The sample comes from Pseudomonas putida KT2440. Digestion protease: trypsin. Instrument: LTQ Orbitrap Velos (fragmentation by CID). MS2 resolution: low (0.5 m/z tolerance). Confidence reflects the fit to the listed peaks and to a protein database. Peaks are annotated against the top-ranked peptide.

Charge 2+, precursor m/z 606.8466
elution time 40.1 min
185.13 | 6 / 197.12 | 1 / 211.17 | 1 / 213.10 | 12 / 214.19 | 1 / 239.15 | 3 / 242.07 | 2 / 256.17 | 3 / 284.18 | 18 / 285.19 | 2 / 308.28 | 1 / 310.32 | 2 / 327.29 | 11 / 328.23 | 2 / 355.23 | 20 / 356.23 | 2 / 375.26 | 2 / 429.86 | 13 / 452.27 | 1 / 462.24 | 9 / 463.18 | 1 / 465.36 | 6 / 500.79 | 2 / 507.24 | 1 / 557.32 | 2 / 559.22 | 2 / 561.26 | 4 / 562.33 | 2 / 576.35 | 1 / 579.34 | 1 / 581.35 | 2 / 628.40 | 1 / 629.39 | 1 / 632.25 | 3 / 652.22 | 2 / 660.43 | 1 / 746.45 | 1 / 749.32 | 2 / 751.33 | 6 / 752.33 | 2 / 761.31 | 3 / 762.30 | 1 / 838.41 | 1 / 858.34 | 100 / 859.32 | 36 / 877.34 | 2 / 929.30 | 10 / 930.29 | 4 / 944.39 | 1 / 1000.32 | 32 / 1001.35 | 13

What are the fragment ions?
- y(4), 462.24
- y(5), 561.26
- y(6), 632.25
- y(7), 761.31
- y(8), 858.34
- y(8)++, 429.86
- y(9), 929.30
- y(9)++, 465.36
- y(10), 1000.32
- y(10)++, 500.79
- y(11)++, 557.32
- b(2), 213.10
- b(3), 284.18
- b(4), 355.23
- b(7), 652.22
- b(8), 751.33
- a(2), 185.13
- a(4), 327.29
- b(4) isotope, 356.23
- y(4) isotope, 463.18
- y(5) isotope, 562.33
- b(8) isotope, 752.33
- y(7) isotope, 762.30
- y(8) isotope, 859.32
- y(9) isotope, 930.29
- y(10) isotope, 1001.35

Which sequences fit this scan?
{"VLAAPEAVSTVR": "99%"}